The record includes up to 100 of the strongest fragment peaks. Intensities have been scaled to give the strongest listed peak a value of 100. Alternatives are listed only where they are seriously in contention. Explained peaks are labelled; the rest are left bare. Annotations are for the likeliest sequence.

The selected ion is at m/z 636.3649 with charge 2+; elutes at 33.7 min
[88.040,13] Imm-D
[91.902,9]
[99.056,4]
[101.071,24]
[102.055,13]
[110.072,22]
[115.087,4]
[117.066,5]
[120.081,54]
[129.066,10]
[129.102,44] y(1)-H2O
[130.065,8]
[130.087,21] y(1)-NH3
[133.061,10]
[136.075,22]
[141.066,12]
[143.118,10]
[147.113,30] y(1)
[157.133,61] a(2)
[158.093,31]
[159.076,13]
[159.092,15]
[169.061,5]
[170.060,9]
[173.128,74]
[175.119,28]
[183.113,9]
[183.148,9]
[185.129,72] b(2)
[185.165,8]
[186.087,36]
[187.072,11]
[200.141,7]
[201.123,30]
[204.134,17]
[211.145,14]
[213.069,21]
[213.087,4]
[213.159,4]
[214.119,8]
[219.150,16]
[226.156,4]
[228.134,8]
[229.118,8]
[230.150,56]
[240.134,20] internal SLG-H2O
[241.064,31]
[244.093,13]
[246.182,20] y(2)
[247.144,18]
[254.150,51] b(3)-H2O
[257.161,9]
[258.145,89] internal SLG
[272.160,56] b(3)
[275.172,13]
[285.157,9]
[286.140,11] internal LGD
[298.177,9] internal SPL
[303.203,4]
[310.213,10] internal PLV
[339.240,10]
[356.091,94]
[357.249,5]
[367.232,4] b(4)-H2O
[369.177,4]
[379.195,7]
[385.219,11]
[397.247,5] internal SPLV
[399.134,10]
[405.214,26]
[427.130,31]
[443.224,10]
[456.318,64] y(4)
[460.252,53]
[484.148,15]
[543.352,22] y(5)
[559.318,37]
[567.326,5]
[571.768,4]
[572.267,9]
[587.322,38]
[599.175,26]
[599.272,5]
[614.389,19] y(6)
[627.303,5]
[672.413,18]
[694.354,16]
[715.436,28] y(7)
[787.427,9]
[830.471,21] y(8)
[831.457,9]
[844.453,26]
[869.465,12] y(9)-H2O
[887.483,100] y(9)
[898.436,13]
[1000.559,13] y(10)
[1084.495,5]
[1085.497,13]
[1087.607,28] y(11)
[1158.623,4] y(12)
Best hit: LASLGDTASPLVK, probability 0.99
Modified residues: none; Theoretical neutral mass: 1270.7133 Da; Precursor error: +1.6 ppm; Intensity explained: 39%; Bond coverage: 11 of 12; Species: Homo sapiens; Measured neutral mass: 1270.715 Da; Residues the ladder does not order: P10-L11

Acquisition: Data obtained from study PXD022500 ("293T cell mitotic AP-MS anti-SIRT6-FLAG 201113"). Taxonomy: Homo sapiens. Experimental condition: strain: HEK293T; material: cells; treatment: paclitaxel (mitotic arrest); time: mitosis; medium: DMEM with 10% fetal bovine serum; extract: anti-FLAG immunoprecipitation, in-gel digest. Enzymatic digestion was performed using trypsin. Spectra were recorded on Q Exactive HF using HCD fragmentation.